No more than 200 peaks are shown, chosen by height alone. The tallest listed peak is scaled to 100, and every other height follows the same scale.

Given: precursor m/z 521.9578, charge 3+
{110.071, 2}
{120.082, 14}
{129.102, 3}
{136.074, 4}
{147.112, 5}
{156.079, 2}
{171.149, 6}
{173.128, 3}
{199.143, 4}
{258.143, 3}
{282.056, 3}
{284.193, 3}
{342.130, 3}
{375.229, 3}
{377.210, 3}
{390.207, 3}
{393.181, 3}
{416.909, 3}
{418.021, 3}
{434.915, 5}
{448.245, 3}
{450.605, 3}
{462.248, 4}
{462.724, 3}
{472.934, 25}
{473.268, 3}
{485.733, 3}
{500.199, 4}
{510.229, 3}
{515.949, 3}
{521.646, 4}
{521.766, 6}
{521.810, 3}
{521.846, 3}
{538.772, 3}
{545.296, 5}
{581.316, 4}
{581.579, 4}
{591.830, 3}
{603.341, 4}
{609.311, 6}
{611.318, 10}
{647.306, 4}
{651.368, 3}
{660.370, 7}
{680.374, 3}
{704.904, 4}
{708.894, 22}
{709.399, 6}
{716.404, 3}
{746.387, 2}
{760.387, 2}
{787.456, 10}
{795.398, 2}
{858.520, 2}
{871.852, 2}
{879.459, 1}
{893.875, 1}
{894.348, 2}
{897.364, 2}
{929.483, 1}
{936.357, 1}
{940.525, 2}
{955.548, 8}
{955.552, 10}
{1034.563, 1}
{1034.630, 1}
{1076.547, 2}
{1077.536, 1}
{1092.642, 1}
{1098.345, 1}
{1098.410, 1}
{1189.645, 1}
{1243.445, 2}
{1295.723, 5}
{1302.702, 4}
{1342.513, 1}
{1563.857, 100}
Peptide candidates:
1. FPQVHPAAIDLVEK | firm, 99%
Molecular formula: C73H114N18O20
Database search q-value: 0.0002
Stretches of unproven order: Q3-H5, P6-A7, A8-I9, V12-E13
Annotation:
ion	m/z
H immonium	110.071
F immonium	120.082
y1-H2O	129.102
y1	147.112
y2-H2O	258.143
y3	375.229
int(PQVH)	462.248
y13+++	472.934
y13+++ isotope	473.268
precursor-H2O+++	515.949
b10++	538.772
a5	581.316
y5	603.341
b5	609.311
y12-H2O++	651.368
y12++	660.370
y13++	708.894
y13++ isotope	709.399
b7-NH3	760.387
y7	787.456
y9	955.548
b10	1076.547
b11	1189.645
y12-NH3	1302.702
precursor	1563.857

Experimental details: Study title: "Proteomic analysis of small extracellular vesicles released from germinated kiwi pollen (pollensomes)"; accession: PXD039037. The sample analysed here came from Actinidia chinensis. Extracellular vesicles (pollensomes) were isolated from the medium of kiwi pollen germinated in vitro and profiled by proteomics. The aim was to characterise the vesicle proteome and its markers such as ALIX homolog. EVs pelleted by ultracentrifugation (100000 g) from germination medium, lysed in RIPA, S-trap trypsin digestion, RP-HPLC (C18 microflow) on TripleTOF 6600+, data-dependent acquisition (Top 30). Conditions of this sample: material: extracellular vesicles from pollen; treatment: germinated pollen; medium: germination medium (10% sucrose, boric acid, calcium nitrate). Digestion was done with trypsin. Instrument | TripleTOF 6600.